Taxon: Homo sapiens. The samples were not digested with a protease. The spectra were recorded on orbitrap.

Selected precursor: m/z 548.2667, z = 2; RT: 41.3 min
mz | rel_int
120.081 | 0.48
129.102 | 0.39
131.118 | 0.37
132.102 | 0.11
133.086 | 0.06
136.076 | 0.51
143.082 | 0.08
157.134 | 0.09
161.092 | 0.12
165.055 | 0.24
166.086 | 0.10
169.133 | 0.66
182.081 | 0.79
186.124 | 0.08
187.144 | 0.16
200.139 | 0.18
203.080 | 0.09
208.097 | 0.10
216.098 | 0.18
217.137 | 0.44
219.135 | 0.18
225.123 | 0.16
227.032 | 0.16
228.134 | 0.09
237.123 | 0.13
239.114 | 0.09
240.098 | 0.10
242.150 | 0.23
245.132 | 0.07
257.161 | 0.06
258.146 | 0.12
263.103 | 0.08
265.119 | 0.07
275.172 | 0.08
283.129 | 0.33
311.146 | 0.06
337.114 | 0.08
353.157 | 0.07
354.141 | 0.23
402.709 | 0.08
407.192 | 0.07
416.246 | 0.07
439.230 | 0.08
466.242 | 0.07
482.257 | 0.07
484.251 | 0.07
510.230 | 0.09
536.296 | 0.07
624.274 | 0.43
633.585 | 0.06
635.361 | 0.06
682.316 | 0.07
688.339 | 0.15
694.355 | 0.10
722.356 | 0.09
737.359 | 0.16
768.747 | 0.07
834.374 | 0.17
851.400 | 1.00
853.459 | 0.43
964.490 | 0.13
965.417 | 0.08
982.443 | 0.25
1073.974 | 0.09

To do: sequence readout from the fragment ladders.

With a charge of 2+, the precursor at m/z 548.2667 amounts to 1094.519 Da as a neutral molecule.

y series (read from the C-terminus; start 19.018, water plus a proton):
y1 182.081: +163.063 = Y
y ion 510.230: +328.149 = a gap of unknown composition
y ion 624.274: +114.044 = N
y ion 737.359: +113.085 = L/I
y ion 851.400: +114.041 = N
y ion 982.443: +131.043 = M
Spacing between the final y ion and MH+: 113.08 = L/I

Reading, N- to C-terminus: LMNLN[328.149 Da]Y (unresolved stretches are given as masses). Read L as L or I.

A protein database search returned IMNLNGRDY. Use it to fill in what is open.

- GRD: calculated 328.150, observed 328.149
Total: 1094.518 Da calculated, 1094.519 Da from the precursor.

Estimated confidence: near certain
Peak identities:
mz,ion
136.08,imm(Y)
182.08,y1
217.14,a2
245.13,b2
510.23,y4
624.27,y5
737.36,y6
834.37,y7-NH3
851.40,y7
965.42,y8-NH3
982.44,y8